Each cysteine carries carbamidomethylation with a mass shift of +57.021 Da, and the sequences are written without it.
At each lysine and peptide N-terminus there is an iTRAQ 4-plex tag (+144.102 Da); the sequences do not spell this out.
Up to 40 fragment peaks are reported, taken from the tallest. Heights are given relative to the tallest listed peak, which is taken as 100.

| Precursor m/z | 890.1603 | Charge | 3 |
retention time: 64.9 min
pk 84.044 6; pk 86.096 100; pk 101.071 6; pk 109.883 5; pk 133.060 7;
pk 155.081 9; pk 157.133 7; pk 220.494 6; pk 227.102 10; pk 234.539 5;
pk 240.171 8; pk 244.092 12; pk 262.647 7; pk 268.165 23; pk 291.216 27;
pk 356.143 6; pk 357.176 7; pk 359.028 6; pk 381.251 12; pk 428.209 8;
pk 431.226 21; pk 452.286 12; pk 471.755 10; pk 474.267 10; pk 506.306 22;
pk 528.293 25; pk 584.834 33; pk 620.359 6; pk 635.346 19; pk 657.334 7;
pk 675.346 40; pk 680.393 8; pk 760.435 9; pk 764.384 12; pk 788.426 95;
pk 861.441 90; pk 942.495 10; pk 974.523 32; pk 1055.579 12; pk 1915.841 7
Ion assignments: 84.044 imm. E-H2O | 86.096 imm. L/I | 101.071 imm. Q | 155.081 int(PG) | 227.102 int(PE) | 244.092 int(DQ) | 268.165 int(IPG) | 291.216 y1 | 356.143 int(PEE) | 357.176 int(IDQ) | 381.251 int(IPGL) | 431.226 y6 2+ | 452.286 int(PGLLA) | 474.267 b3 | 506.306 y3 | 528.293 y8-H2O 2+ | 635.346 y4 | 657.334 b5-H2O | 675.346 b5 | 760.435 a6 | 764.384 y5 | 788.426 b6 | 861.441 y6 | 942.495 b8 | 974.523 y7 | 1055.579 b9
Top hit: TDLSNIPGLLAIDQVLPEESQK
Posterior probability: 0.99
Modifications: only the fixed ones; Formula: C112[13C]6H198N28[15N]2O39; Mass error: +0.6 ppm; Matched intensity: 84%; Order not shown by the fragments: T1-L3, S4-N5, P7-G8, L10-V15, S20-Q21

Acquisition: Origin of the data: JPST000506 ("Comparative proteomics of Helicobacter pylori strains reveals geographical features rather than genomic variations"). Sample conditions: organism: Helicobacter pylori. The protein sample was treated with trypsin for digestion.